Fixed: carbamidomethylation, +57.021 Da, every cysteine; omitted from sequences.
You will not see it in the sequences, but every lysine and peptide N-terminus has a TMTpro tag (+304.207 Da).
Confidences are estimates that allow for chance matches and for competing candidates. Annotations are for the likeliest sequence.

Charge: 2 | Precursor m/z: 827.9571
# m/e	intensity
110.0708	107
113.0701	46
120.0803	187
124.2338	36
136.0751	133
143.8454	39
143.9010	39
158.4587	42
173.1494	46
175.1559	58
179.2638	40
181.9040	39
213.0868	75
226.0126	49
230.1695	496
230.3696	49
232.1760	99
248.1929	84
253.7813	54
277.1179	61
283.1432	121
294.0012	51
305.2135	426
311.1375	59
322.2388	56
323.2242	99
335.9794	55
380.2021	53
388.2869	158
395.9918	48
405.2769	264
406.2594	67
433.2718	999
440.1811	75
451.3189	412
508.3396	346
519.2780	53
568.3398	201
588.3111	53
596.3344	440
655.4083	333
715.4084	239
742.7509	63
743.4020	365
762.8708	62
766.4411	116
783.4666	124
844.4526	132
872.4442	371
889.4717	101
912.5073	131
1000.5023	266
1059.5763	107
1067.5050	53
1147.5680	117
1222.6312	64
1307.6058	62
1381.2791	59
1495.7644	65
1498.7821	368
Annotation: {"451.3189": "y1 +K", "508.3396": "y2 +G", "655.4083": "y3 +F", "783.4666": "y4 +Q", "912.5073": "y5 +E", "1059.5763": "y6 +F", "1222.6312": "y7 +Y", "433.2718": "b1 +Q", "596.3344": "b2 +Y", "743.4020": "b3 +F", "872.4442": "b4 +E", "1000.5023": "b5 +Q", "1147.5680": "b6 +F", "766.4411": "y4-NH3", "405.2769": "a1", "568.3398": "a2", "715.4084": "a3", "844.4526": "a4", "277.1179": "internal FE", "283.1432": "internal YF-CO", "311.1375": "internal YF", "440.1811": "internal YFE", "120.0803": "imm F", "136.0751": "imm Y", "305.2135": "tag ion"}
Peptide candidates:
* QYFEQFGK (confidence 99%)
Formula: C66[13C]14H117N13[15N]4O20
Intensity explained: 68%
Bond coverage: 7 of 7
Precursor neutral mass: 1653.900 Da

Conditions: The sample was prepared from Mus musculus. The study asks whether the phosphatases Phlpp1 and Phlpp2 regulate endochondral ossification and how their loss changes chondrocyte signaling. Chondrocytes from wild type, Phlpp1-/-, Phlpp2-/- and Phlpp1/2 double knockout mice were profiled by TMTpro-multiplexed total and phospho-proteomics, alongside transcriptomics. Conditions of this sample: material: chondrocytes; extract: total protein (unenriched); fraction: 11. Proteolytic enzyme: trypsin. These spectra were measured on Orbitrap Fusion Lumos.